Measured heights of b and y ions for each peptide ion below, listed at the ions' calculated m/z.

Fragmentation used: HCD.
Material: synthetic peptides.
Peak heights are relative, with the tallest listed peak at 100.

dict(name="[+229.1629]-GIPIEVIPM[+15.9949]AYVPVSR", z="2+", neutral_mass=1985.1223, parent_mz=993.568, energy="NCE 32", m_z=[175.12,262.15,287.19,400.28,458.27,497.33,557.34,610.41,720.40,739.46,791.44,838.52,951.61,1035.53,1148.61,1247.68,1376.72,1429.80,1528.86,1586.86], ab=[6,1,27,100,13,3,3,8,2,16,3,19,30,15,4,3,2,1,2,18], assignment=["y1","y2","b1","b2","y4","b3","y5","b4","y6","b5","y7","b6","b7","y9","y10","y11","y12","b11","b12","y14"])

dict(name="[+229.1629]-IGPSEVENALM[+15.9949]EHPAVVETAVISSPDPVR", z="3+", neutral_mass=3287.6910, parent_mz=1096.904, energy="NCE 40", m_z=[175.12,343.25,371.24,379.20,400.28,583.32,584.36,670.35,713.40,757.38,812.47,826.91,870.47,910.96,941.51,969.54,1040.57,1055.56,1126.59,1141.62,1239.68,1270.66,1369.73,1386.71,1468.80,1515.76,1539.84,1636.89,1773.95], ab=[30,20,100,1,12,4,5,3,27,6,22,2,6,1,22,5,6,22,29,11,16,11,12,3,7,3,6,33,2], assignment=["y1","b1","y3","y7²⁺","b2","y5","b4","y6","b5","y7","b6","b13²⁺","y8","b15²⁺","b7","y9","y10","b8","b9","y11","b10","y12","y13","b11","y14","b12","y15","y16","y17"])

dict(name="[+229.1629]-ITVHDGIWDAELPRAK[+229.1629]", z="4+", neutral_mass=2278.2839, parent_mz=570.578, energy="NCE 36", m_z=[340.72,343.25,350.74,376.28,398.23,407.28,426.74,444.30,447.31,471.80,483.28,507.32,543.37,564.83,576.32,579.65,633.84,657.87,669.36,680.43,700.47,714.41,733.88,742.92,795.46,800.44,813.55,852.48,868.97,942.59,965.56,1013.63,1128.66,1314.74], ab=[30,11,8,15,69,28,91,44,8,5,12,65,94,42,2,5,9,100,5,6,7,13,3,46,5,39,3,6,2,2,3,3,4,2], assignment=["b4²⁺","b1","y4²⁺","y1","b5²⁺","y5²⁺","b6²⁺","b2","y2","y6²⁺","b7²⁺","y7²⁺","b3","y8²⁺","b8²⁺","y13³⁺","b9²⁺","y9²⁺","b10²⁺","b4","y4","y10²⁺","b11²⁺","y11²⁺","b5","y12²⁺","y5","b6","y13²⁺","y6","b7","y7","y8","y9"])

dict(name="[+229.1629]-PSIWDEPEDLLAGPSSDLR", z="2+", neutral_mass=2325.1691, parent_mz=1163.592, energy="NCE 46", m_z=[175.12,288.20,327.22,403.23,414.26,490.26,527.34,674.35,713.42,731.37,802.41,828.45,915.49,957.49,1028.57,1298.61,1369.70], ab=[65,100,4,3,83,3,21,6,7,5,5,33,2,13,12,5,2], assignment=["y1","y2","b1","y3","b2","y4","b3","y6","b4","y7","y8","b5","y9","b6","y10","b9","y13"])